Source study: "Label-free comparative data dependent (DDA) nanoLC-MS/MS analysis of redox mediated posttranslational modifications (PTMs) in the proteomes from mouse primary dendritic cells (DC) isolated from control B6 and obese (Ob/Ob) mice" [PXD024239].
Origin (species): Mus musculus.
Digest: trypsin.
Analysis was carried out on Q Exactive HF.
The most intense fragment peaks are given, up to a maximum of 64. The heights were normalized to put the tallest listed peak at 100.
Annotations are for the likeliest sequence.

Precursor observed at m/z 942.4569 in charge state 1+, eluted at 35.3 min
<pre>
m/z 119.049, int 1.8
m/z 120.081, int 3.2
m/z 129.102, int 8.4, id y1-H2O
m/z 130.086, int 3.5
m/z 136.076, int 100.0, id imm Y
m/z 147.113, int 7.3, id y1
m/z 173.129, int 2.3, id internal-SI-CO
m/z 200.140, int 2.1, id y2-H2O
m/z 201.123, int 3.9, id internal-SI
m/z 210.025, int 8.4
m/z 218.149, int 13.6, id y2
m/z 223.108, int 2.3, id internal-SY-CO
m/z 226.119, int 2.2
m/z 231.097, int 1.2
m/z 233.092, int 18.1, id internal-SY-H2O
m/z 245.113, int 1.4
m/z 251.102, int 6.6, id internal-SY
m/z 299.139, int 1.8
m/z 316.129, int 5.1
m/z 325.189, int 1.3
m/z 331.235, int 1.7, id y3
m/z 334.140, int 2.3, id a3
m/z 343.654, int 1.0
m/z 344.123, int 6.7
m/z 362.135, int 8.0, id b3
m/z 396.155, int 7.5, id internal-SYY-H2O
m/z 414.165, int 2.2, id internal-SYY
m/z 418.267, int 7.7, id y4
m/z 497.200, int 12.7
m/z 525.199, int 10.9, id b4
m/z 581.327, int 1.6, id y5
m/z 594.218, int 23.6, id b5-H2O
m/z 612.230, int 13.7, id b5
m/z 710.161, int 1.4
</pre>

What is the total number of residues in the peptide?
It contains 8 residues.

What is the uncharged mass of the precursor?
Subtract 1.00728 from the m/z and multiply the result by 1: 941.450 Da.

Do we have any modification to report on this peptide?
Yes, this peptide carries cyclisation to pyroglutamate on the N-terminus.

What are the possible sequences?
{"[Gln->pyro-Glu]-QSYYSIAK": "99%"}

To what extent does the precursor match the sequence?
Using the theoretical m/z of 942.4567, one obtains an error of +0.2 ppm.

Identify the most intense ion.
The peak at m/z 136.076 is assigned to imm Y, which represents the immonium ion of tyrosine.